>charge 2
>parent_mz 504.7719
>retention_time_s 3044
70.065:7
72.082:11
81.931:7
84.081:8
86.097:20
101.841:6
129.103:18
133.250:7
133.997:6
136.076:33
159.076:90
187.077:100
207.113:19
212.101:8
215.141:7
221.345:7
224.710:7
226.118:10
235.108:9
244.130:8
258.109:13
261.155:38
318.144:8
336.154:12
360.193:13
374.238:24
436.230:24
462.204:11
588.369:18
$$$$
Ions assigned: 261.155 = y2 +NK, 374.238 = y3 +I, 588.369 = y5 +TI, 258.109 = b3 +DAA, 129.103 = y1-H2O, 244.130 = y2-NH3, 159.076 = a2, 207.113 = internal AY-CO, 215.141 = internal TI, 235.108 = internal AY, 318.144 = internal AYT-H2O, 336.154 = internal AYT, 84.081 = imm. K-NH3, 86.097 = imm. L/I, 136.076 = imm. Y
Peptide: DAAYTIINK (prob. 0.99)
Elemental formula: C45H73N11O15 | Calculated mass: 1007.5288 Da | Precursor mass error: +0.5 ppm | Matched intensity: 59% | Bond coverage: 4 of 8 | From protein: L-lactate dehydrogenase (ldh, Q04K99) | Neutral mass: 1007.529 Da

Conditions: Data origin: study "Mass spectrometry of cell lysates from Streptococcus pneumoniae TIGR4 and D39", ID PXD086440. Organisms in this study: Streptococcus pneumoniae TIGR4 and Streptococcus pneumoniae D39. The digest was prepared with trypsin. Measurements were performed with Q Exactive HF as the instrument.